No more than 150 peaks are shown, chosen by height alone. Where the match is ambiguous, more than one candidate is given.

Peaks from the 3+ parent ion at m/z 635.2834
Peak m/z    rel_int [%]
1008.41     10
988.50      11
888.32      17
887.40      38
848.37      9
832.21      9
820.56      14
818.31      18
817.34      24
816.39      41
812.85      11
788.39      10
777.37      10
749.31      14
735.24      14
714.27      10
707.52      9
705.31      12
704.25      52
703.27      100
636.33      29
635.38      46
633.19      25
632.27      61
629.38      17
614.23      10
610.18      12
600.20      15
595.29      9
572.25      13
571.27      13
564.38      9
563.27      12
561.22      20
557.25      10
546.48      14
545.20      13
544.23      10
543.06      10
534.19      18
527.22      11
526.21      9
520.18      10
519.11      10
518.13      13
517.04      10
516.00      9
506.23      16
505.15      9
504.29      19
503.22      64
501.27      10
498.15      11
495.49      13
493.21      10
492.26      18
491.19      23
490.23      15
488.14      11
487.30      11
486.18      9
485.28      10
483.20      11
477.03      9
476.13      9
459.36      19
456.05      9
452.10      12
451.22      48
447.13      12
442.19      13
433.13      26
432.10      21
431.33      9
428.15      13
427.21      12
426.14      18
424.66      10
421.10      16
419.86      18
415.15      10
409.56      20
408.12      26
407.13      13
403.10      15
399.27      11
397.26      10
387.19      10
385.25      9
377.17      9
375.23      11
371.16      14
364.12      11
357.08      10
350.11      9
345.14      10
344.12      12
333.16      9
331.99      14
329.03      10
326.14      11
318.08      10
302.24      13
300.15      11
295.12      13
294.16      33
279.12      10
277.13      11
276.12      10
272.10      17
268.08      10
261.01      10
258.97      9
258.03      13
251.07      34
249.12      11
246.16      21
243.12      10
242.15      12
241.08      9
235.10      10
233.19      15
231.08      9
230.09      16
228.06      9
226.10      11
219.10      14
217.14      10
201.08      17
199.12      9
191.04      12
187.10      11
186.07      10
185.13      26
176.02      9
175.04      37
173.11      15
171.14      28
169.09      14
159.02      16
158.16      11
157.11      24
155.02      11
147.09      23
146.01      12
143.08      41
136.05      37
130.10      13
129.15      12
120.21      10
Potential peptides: {"AVCM(+15.99)LS(+79.97)NTTAIAEAWAR": "favoured, 80%", "AVCM(+15.99)LSNT(+79.97)TAIAEAWAR": "outside chance, 15%"}
The peaks do not settle the modification site.
Neutral mass: 1902.828 Da
What each peak is for the first candidate: 175.04 y1, 432.10 y3, 503.22 y4, 632.27 y5, 703.27 y6, 816.39 y7, 887.40 y8, 988.50 y9, 171.14 b2, 534.19 b5, 157.11 y1-H2O, 403.10 b4-H2O, 143.08 a2, 246.16 y2 or a3, 545.20 y10++ or b10++, 159.02 immonium W, 504.29 y4 isotope, 633.19 y5 isotope, 704.25 y6 isotope, 817.34 y7 isotope, 888.32 y8 isotope

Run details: Sample organism: Rattus norvegicus. Sample conditions: strain: Sprague Dawley; material: ventral tegmental area tissue; extract: RIPA lysate, SDS-PAGE in-gel trypsin digest. For these measurements the instrument was Orbitrap Fusion Lumos. Fragment m/z values are accurate only to about 0.5.